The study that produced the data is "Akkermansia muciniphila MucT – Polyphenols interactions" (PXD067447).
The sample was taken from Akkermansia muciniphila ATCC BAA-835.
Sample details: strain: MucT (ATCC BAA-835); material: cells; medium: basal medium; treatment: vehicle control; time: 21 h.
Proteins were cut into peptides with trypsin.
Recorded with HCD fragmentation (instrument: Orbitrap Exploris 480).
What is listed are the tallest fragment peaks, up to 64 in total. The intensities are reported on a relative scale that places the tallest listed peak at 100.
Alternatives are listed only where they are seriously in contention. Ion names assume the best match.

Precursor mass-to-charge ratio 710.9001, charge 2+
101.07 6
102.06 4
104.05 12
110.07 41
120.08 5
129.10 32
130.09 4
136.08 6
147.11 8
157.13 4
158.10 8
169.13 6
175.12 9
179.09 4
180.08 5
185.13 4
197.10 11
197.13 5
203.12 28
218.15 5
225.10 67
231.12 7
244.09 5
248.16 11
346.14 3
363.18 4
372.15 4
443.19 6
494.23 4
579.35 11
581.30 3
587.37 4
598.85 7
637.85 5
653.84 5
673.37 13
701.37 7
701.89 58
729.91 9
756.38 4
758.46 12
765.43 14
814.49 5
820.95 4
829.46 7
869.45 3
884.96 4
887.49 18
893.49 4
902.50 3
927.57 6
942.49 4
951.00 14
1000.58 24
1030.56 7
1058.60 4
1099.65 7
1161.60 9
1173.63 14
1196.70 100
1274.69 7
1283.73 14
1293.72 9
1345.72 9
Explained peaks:
  175.12 y1
  758.46 y7
  887.49 y8
  1000.58 y9
  1099.65 y10
  1196.70 y11
  598.85 y11 2+
  1283.73 y12
  225.10 b2
  197.10 a2
  701.89 parent-H2O 2+
  157.13 internal-AL-CO
  169.13 internal-PV-CO
  185.13 internal-AL
  197.13 internal-PV
  102.06 immonium E
  110.07 immonium H
Assignment: HSPVLETANALLR
Conf.: secure, 99%
Error: +1.6 ppm
Intensity explained: 53%
Bond coverage: 7 of 12
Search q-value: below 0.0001
Source protein: non-specific protein-tyrosine kinase (Amuc_2078, B2UPB6)
Protein positions: 211-223
Organism: Akkermansia muciniphila
Measured neutral mass: 1419.786 Da